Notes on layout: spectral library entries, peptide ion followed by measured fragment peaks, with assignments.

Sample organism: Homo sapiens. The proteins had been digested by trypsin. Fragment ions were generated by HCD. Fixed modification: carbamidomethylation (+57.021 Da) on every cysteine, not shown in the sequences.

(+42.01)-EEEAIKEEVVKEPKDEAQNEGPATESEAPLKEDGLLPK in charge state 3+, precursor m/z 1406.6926
129.103 = 2 = y1-H2O+
147.113 = 3 = y1+
226.156 = 2 = y2-H2O+
244.166 = 18 = y2+
245.078 = 2 = internal DE
296.151 = 2
316.117 = 2 = internal DEA
324.146 = 7
357.250 = 4 = y3+
443.189 = 1 = internal EAQN
527.356 = 8 = y5+
642.384 = 1 = y6+
687.265 = 3
753.412 = 1 = y7-H2O+
771.430 = 3 = y7+
772.409 = 1
773.387 = 1
795.394 = 1
840.931 = 10 = b14++
866.501 = 4
897.981 = 3 = y17++
926.493 = 6 = y18++
990.997 = 1 = y19++
991.514 = 1
1048.036 = 4 = y20++
1103.554 = 1 = y21-NH3++
1104.041 = 1
1109.657 = 7 = y10+
1114.560 = 2
1137.553 = 7
1138.573 = 3 = y22-H2O++
1147.580 = 4 = y22++
1148.551 = 1
1180.685 = 5 = y11+
1181.706 = 1
1212.100 = 4 = y23++
1260.620 = 8 = y24-H2O++
1261.102 = 7 = b22++
1269.624 = 100 = y24++
1271.090 = 16
1309.585 = 6
1310.605 = 3
1339.667 = 1
1357.716 = 11
1366.825 = 3
1367.824 = 4
1396.782 = 4 = y13+
1437.692 = 4 = b12-H2O+
1525.810 = 1 = y14+
1626.845 = 2 = y15+
1627.850 = 3
1662.843 = 3 = b14-H2O+
1664.819 = 1
1680.855 = 82 = b14+
1794.953 = 3 = y17+
1851.957 = 4 = y18+
1896.832 = 1
2011.864 = 4
2241.137 = 2
2295.054 = 4
2865.488 = 1
Estimated probability: 0.90